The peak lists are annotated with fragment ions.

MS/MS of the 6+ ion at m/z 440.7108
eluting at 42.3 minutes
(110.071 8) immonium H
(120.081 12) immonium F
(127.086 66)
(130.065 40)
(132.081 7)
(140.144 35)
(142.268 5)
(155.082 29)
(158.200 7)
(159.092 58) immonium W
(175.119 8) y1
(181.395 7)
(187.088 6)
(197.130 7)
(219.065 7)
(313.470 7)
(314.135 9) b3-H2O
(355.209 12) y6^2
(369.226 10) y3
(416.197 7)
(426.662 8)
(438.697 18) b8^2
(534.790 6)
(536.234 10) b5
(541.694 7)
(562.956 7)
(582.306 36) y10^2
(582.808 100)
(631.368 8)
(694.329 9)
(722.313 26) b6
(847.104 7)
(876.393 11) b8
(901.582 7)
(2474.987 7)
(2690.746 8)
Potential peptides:
  HGHFGWPGWEMGPPGNWSPRPPR (prob. 90%)
PTMs: none | Cleavages seen: 7 of 22 | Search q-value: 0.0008 | Source protein: Sequestosome-1 (SQSTM1, Q13501)

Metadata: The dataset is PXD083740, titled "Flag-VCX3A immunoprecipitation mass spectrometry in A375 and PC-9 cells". Sample source (organism): Homo sapiens. The study identifies proteins associated with VCX3A in the nuclei of A375 melanoma and PC-9 lung adenocarcinoma cells. Cells carrying a doxycycline-inducible 3xFlag-VCX3A construct were grown with or without doxycycline, and the uninduced samples served as matched anti-Flag immunoprecipitation controls. Recorded for this sample: material: nuclear extract; genotype: doxycycline-inducible 3xFlag-VCX3A; extract: anti-Flag immunoprecipitate. Enzymatic digestion was performed using trypsin. The peptide ions were fragmented by HCD; the mass spectrometer was Q Exactive HF.